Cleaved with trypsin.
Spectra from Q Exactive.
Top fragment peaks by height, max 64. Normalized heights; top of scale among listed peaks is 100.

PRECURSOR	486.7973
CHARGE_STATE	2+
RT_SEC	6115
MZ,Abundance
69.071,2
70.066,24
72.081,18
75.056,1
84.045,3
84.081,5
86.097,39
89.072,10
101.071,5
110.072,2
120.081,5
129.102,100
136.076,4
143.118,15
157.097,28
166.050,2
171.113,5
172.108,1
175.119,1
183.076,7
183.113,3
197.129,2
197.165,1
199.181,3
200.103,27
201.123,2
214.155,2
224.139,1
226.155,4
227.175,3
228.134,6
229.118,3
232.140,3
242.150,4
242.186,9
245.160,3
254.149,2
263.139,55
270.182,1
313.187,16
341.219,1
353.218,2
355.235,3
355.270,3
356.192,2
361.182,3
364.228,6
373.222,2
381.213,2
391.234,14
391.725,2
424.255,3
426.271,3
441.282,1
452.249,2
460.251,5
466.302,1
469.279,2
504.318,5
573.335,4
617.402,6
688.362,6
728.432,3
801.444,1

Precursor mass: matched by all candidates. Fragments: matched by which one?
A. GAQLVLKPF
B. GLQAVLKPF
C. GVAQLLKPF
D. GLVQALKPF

Best fit: C

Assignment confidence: confident
Explained peaks:
* 263.14 = y2
* 391.23 = y3
* 504.32 = y4
* 617.40 = y5
* 157.10 = b2
* 228.13 = b3
* 356.19 = b4
* 469.28 = b5
* 373.22 = y3-H2O
* 728.43 = y6-NH3
* 452.25 = b5-NH3
* 129.10 = a2
* 441.28 = a5
* 143.12 = internal VA-CO
* 171.11 = internal VA
* 172.11 = internal AQ-CO
* 199.18 = internal LL-CO
* 200.10 = internal AQ
* 214.16 = internal QL-CO
* 226.16 = internal KP
* 227.18 = internal LL
* 242.15 = internal QL
* 242.19 = internal LK
* 313.19 = internal AQL
* 355.24 = internal QLL
* 355.27 = internal LLK
* 426.27 = internal AQLL
* 70.07 = immonium P
* 72.08 = immonium V
* 84.05 = immonium Q-NH3
* 84.08 = immonium K-NH3
* 86.10 = immonium L/I
* 101.07 = immonium Q
* 120.08 = immonium F